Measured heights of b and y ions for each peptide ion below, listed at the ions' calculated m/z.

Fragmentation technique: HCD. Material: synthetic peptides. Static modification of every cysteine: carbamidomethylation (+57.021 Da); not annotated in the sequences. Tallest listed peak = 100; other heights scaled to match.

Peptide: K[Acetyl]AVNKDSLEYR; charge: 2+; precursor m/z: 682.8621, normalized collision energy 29
175.12 / 35 y1
242.15 / 88 b2
338.18 / 49 y2
341.22 / 76 b3
455.26 / 9 b4
467.22 / 10 y3
512.76 / 13 y8^2
562.29 / 48 y9^2
597.81 / 47 y10^2
667.34 / 47 y5
782.37 / 66 y6
910.46 / 45 y7
1024.51 / 100 y8
1123.57 / 62 y9

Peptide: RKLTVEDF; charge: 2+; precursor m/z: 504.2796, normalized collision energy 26
166.09 / 31 y1
281.11 / 38 y2
364.23 / 13 b6^2
398.29 / 5 b3
410.16 / 6 y3
421.74 / 100 b7^2
499.34 / 7 b4
598.40 / 23 b5
727.45 / 48 b6
842.47 / 25 b7

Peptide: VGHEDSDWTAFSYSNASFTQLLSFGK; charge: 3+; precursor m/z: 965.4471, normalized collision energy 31
204.13 / 63 y2
294.16 / 31 b3
351.20 / 47 y3
423.20 / 27 b4
438.23 / 100 y4
514.21 / 21 b9^2
538.23 / 26 b5
549.73 / 22 b10^2
551.32 / 81 y5
664.40 / 57 y6
666.78 / 21 b12^2
740.28 / 54 b7
792.46 / 24 y7
893.51 / 63 y8
926.36 / 45 b8
1027.41 / 41 b9
1040.58 / 52 y9
1098.45 / 94 b10
1127.61 / 76 y10
1198.65 / 36 y11
1245.52 / 57 b11
1312.69 / 25 y12
1399.72 / 30 y13

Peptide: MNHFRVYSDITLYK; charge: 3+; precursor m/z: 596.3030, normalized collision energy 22
702.88 / 40 y11^2
739.37 / 100 b12^2
771.41 / 60 y12^2
828.43 / 20 y13^2

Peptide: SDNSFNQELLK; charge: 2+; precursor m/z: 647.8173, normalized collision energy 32
147.11 / 51 y1
203.07 / 43 b2
260.20 / 38 y2
317.11 / 16 b3
373.28 / 28 y3
404.14 / 15 b4
502.32 / 28 y4
546.79 / 3 y9^2
630.38 / 23 y5
665.25 / 1 b6
744.43 / 100 y6
793.31 / 1 b7
891.49 / 83 y7
922.35 / 1 b8
978.53 / 68 y8
1092.57 / 27 y9